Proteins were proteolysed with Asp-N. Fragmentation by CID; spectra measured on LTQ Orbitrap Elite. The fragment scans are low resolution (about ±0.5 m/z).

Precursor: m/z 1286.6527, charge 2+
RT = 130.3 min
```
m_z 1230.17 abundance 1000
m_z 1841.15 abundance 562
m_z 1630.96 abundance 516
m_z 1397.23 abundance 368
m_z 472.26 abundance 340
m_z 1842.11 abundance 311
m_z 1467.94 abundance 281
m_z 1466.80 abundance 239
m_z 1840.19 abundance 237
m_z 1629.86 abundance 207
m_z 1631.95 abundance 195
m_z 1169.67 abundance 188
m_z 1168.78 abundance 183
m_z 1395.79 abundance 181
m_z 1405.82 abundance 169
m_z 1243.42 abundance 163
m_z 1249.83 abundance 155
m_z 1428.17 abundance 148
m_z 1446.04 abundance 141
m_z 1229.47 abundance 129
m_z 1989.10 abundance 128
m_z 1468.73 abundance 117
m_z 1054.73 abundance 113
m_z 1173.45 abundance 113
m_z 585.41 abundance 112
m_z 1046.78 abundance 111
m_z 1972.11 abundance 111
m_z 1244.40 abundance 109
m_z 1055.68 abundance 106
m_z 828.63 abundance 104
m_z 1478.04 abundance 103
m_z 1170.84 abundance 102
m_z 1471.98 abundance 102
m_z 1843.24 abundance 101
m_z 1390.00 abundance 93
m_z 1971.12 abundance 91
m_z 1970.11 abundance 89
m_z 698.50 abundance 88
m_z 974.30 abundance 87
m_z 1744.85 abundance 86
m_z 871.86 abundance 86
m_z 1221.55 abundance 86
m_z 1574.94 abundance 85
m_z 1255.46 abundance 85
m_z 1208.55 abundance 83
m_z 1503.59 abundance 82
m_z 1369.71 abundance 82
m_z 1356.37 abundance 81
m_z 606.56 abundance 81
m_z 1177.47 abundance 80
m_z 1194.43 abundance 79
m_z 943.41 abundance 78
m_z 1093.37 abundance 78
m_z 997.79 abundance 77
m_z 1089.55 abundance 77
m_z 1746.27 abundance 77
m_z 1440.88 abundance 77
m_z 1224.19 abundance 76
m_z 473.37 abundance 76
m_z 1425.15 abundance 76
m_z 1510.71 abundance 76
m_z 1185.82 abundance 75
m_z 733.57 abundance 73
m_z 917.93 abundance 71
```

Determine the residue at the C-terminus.
That is lysine (K).

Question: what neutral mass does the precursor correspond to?
2571.291 Da, from (m/z − 1.00728) × 2.

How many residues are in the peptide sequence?
Its length is 23 residues.

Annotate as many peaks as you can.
{"472.26": "y4", "1466.80": "y14", "1840.19": "y17", "1629.86": "y15", "1168.78": "y11", "1395.79": "y13", "1229.47": "y22++", "1054.73": "y10", "585.41": "y5", "698.50": "y6", "1177.47": "b10", "943.41": "b8", "997.79": "y9", "1089.55": "b9-NH3", "473.37": "y4 isotope"}

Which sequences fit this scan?
1. DLC[Carbamidomethyl]QSEPIYANLNGGLELLPDLK (confident, 99%)

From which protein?
Fatty acid synthase subunit alpha (fas2, Q10289), residues 873 to 895.

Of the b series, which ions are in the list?
b8 and b10.